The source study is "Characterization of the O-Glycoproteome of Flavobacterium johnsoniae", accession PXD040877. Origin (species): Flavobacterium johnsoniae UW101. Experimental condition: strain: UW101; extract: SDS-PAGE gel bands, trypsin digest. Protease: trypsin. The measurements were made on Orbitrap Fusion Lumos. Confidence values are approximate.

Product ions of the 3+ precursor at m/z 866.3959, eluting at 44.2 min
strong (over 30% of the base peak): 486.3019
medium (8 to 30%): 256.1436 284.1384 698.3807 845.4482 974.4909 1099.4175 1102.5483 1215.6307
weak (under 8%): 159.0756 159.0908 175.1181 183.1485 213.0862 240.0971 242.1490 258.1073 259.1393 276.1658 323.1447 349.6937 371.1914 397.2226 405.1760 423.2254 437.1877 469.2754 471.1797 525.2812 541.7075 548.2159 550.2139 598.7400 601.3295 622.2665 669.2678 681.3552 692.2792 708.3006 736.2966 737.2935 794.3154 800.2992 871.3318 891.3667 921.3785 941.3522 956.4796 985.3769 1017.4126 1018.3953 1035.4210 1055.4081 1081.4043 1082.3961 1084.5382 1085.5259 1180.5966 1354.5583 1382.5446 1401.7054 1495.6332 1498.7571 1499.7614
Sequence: TGM[Oxidation]GDGQHANNPWLQEFPDPITR 0.99
Modifications: oxidation on M3 | Chemical formula: C112H165N33O37S | Error: -4.1 ppm | Explained intensity: 91% | Bonds covered: 15 of 22 | Protein: 4Fe-4S ferredoxin, iron-sulfur binding domain protein (Fjoh_1635, A5FJF2) | Residues: 562-584 | Protein's organism: Flavobacterium johnsoniae | Observed mass: 2596.166 Da
Peak identities: y1 = 175.12, y2 = 276.17, y4 = 486.30, y5 = 601.33, y6 = 698.38, y6^2 = 349.69, y7 = 845.45, y7^2 = 423.23, y8 = 974.49, y9 = 1102.55, y10 = 1215.63, y11 = 1401.71, y12 = 1498.76, b2 = 159.08, b8 = 800.30, b9 = 871.33, b10 = 985.38, b11 = 1099.42, b11^2 = 550.21, b12^2 = 598.74, b13 = 1382.54, b14 = 1495.63, y2-NH3 = 259.14, y4-NH3 = 469.28, y6-NH3 = 681.36, y8-H2O = 956.48, y9-H2O = 1084.54, y9-NH3 = 1085.53, b6-CH4SO = 471.18, b8-CH4SO = 736.30, b10-CH4SO = 921.38, b11-CH4SO = 1035.42, b11-H2O = 1081.40, b11-NH3 = 1082.40, a13 = 1354.56, internal PD = 213.09, internal QE-H2O = 240.10, internal LQ = 242.15, internal PW-CO = 256.14, internal QE = 258.11, internal PW = 284.14, internal GQH = 323.14, internal LQE = 371.19, internal PWL = 397.22, internal QEF = 405.18, internal HANN = 437.19, internal PWLQ = 525.28, Imm-W = 159.09, y12 iso1 = 1499.76